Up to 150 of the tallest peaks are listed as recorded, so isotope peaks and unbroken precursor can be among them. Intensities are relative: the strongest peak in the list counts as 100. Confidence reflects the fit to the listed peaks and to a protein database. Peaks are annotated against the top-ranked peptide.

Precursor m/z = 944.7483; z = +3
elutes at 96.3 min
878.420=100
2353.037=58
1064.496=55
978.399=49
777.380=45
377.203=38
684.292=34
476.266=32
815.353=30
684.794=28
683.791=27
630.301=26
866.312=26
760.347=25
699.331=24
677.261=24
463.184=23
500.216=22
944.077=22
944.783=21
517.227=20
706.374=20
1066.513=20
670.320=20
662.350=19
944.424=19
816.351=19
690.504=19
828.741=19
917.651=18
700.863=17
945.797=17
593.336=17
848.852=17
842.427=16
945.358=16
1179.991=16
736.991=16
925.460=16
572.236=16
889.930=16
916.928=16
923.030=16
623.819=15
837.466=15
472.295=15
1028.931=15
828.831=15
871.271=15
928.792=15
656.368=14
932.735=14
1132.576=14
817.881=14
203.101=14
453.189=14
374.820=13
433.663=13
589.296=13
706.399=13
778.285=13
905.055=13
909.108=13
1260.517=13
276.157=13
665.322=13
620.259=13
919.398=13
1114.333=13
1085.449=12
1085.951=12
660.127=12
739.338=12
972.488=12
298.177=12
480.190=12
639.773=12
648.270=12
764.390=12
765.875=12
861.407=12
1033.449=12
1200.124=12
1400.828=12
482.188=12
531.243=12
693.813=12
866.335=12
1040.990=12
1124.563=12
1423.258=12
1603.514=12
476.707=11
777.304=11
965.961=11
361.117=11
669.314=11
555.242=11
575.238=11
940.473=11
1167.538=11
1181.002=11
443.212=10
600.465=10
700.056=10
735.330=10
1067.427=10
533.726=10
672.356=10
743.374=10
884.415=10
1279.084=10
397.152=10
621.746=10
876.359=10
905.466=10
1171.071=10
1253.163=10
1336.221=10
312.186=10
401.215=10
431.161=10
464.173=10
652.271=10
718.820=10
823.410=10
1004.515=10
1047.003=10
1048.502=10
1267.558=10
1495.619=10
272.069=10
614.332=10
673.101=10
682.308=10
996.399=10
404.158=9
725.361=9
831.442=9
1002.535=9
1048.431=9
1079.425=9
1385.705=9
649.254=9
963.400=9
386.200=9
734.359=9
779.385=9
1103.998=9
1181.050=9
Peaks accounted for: 276.157 = y2+ | 377.203 = y3+ | 476.266 = y4+ | 662.350 = y5+ | 777.380 = y6+ | 878.420 = y7+ | 1064.496 = y8+ | 589.296 = y9++ | 669.314 = y10++ | 1048.502 = y17++ | 2353.037 = y19+ | 480.190 = b4+ | 866.312 = b7+ | 1495.619 = b13+ | 760.347 = y6-NH3+ | 861.407 = y7-NH3+ | 1048.431 = b9-H2O+ | 361.117 = int. AEC(cam) | 401.215 = int. LWT | 500.216 = int. PC(cam)EI
Putative peptide: C(cam)ATFPC(cam)EISTQAEC(cam)LWTDWVTEK
Match probability: 0.99
Modifications: carbamidomethylation on C1, carbamidomethylation on C6 and carbamidomethylation on C14
Elemental formula: C123H182N30O41S3
Monoisotopic mass: 2831.2241 Da
Bond coverage: 12 of 22
Order not shown by the fragments: C1-F4, P5-C6, I8-E13, E22-K23

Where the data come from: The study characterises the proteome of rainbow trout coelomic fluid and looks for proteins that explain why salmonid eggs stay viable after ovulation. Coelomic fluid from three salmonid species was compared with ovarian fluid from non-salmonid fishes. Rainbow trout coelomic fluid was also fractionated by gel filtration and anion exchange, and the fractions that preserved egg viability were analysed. Digestion of the proteins employed trypsin. Acquisition instrument: timsTOF Pro.